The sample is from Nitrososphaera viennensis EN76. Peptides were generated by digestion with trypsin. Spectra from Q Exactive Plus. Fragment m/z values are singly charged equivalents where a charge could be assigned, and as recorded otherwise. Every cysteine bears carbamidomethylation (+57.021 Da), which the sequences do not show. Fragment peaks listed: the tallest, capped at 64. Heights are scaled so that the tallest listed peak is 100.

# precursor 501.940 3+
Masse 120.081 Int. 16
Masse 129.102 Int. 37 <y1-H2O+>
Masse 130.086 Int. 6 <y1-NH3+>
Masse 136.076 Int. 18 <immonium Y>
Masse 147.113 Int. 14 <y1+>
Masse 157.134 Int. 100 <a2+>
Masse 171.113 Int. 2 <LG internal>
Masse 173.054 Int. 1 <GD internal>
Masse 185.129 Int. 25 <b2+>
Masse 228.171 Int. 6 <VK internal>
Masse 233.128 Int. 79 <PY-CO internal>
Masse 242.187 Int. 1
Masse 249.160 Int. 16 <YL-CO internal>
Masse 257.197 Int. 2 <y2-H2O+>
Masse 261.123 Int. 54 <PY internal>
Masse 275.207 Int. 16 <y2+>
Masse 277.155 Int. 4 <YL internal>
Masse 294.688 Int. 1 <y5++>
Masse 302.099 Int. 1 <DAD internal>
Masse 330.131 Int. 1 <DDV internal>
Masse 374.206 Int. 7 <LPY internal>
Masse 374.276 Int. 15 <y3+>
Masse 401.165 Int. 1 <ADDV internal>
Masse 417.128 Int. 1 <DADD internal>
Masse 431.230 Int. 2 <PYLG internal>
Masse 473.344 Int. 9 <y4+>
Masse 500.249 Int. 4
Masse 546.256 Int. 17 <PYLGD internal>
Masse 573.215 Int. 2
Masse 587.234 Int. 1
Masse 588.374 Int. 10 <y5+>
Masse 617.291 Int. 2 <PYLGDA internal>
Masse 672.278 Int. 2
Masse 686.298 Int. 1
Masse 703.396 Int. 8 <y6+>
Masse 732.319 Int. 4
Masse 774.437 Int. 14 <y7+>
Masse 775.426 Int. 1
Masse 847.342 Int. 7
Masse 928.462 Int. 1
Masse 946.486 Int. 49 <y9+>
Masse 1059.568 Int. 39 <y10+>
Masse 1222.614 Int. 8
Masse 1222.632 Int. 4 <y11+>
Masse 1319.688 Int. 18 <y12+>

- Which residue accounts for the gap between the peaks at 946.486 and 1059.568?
  The gap is 113.082, which matches leucine or isoleucine (L/I), residue mass 113.084.

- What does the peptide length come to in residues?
  14 residues long.

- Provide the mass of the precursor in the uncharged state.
  From (m/z − 1.00728) × 3 we get 1502.798 Da.

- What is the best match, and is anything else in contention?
  * ALPYLGDADDVVKK (almost certain)

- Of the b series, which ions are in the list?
  b2.

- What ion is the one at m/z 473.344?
  m/z 473.344 is assigned as y4+, that is, the last 4 residues (VVKK), charge 1+.